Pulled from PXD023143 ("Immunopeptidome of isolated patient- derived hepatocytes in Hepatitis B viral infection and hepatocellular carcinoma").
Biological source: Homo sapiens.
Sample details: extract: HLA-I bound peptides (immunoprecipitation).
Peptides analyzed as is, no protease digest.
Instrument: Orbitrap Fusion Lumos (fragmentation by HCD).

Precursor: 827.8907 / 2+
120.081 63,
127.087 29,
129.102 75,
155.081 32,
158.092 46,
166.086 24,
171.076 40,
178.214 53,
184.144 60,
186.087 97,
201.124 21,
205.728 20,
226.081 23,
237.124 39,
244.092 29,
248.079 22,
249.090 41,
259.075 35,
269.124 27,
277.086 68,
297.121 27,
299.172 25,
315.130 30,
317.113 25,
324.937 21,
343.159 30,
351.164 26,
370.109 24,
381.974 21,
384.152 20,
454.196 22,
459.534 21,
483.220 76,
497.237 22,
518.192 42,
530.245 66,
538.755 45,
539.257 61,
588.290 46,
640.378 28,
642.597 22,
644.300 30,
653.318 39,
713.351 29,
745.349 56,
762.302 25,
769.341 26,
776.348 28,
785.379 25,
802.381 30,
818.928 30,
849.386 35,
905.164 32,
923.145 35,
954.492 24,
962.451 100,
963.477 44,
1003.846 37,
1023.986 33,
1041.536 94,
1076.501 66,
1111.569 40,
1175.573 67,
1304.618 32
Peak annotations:
962.451 → b9
277.086 → b2
1175.573 → b11
1076.501 → b10
530.245 → b10-17^2
120.081 → imm. F
745.349 → b14^2
588.290 → b11^2
538.755 → b10^2
518.192 → b5-18
249.090 → a2
1111.569 → b11-64
237.124 → y2
259.075 → b2-18
849.386 → b8
1304.618 → b12
644.300 → b12-17^2
315.130 → internal-ENA
343.159 → internal-NVE
297.121 → internal-ENA-18
351.164 → y3
785.379 → b8-64
299.172 → internal-ANI
166.086 → y1
Likeliest peptide: M(+15.99)ETSAKANINVENAF
P(correct): 99%
Calculated mass: 1653.7668 Da
Matched intensity: 42%
Bond coverage: 8 of 14
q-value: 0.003
Species: Homo sapiens
Measured neutral mass: 1653.767 Da
Order not shown by the fragments: M1-E2, T3-N8